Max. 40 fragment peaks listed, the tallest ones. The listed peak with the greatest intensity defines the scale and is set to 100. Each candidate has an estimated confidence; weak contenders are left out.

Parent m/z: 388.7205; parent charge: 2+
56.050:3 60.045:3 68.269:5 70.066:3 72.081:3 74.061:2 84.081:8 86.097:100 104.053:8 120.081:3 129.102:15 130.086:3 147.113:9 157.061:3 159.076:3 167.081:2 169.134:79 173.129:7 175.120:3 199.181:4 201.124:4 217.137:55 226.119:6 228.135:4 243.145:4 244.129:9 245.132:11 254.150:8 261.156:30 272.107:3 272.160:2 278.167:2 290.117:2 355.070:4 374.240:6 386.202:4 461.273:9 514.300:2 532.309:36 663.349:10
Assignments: y1 (147.113) | y2 (261.156) | y3 (374.240) | y4 (461.273) | y5 (532.309) | y6 (663.349) | b2 (245.132) | y1-H2O (129.102) | y1-NH3 (130.086) | y2-H2O (243.145) | y2-NH3 (244.129) | y5-H2O (514.300) | a2 (217.137) | int(AS) (159.076) | int(SI-CO) (173.129) | int(SI) (201.124) | int(IN) (228.135) | int(ASI-H2O) (254.150) | int(MAS-H2O) (272.107) | int(ASI) (272.160) | int(MAS) (290.117) | int(ASIN) (386.202) | imm S (60.045) | imm K-NH3 (84.081) | imm L/I (86.097) | imm M (104.053)
Rank 1: LMASINK
Probability correct: 0.99
Modifications: none
Elemental formula: C33H61N9O10S
Theoretical neutral mass: 775.4262 Da
Matched intensity: 74%
Backbone bonds with an ion: 6 of 6
Precursor neutral mass: 775.426 Da
Order not fixed by the main ion series: none

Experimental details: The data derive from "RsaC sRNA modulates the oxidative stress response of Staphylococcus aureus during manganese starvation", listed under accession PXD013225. The biological material was derived from Staphylococcus aureus. Sample conditions: material: cytoplasmic proteins; method: label-free nanoLC-MS/MS. Enzymatic digestion was performed using trypsin.